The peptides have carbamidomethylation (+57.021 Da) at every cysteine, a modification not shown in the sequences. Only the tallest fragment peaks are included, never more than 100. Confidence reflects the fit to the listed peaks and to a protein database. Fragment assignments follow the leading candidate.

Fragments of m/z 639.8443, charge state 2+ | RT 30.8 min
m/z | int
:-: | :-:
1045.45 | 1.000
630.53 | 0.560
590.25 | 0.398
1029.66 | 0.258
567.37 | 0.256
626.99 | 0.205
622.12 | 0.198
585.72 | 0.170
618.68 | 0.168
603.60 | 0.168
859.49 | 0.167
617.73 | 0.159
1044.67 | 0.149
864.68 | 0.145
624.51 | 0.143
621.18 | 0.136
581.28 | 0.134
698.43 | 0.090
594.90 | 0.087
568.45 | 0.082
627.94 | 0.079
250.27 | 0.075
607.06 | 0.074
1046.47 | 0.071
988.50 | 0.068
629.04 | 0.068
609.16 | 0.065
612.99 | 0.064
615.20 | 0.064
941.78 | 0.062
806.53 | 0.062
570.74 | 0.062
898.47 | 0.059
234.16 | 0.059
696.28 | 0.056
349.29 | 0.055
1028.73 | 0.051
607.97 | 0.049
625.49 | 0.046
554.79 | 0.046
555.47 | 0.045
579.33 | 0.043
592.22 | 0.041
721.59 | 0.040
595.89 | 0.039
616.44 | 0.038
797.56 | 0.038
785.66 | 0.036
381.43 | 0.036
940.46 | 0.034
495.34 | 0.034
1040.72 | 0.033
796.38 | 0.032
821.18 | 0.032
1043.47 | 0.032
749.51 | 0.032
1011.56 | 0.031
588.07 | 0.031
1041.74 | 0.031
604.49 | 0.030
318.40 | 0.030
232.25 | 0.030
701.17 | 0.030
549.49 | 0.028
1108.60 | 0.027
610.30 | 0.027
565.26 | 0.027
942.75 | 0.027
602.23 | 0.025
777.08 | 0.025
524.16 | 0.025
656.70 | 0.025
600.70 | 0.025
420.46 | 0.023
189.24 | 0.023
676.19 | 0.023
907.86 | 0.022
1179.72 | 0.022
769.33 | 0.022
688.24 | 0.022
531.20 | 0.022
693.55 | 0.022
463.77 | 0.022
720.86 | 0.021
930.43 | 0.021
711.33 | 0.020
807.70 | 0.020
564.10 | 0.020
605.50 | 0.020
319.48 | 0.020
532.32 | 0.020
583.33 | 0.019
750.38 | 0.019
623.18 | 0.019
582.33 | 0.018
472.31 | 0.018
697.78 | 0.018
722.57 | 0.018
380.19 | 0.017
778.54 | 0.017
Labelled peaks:
232.25,y2-H2O
234.16,b2
250.27,y2
581.28,y5 or y10-H2O++
583.33,b5
590.25,y10++
630.53,precursor-H2O++
698.43,b6
797.56,b7
859.49,y7
898.47,b8
988.50,y8
1011.56,b9-H2O
1029.66,b9
1045.45,y9
1046.47,y9 13C
1108.60,b10-H2O
1179.72,y10
Proposed peptide: VK(+6.02)GEYDVTMPK(+6.02), 99%
Modified residues: a heavy SILAC label on K2 and a heavy SILAC label on K11 | Molecular formula: C44[13C]12H91N13O18S | Explained intensity: 41% | Precursor neutral mass: 1277.674 Da

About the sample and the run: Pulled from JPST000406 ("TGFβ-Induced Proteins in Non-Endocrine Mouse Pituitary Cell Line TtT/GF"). The sample is from Mus musculus. The sample: strain: TtT/GF; material: cultured cells; silac mix: vehicle (light) and TGFβ (heavy); fraction: fraction 13. The digesting enzyme was trypsin. Measured on LTQ Orbitrap. MS2 resolution: low (0.5 m/z tolerance).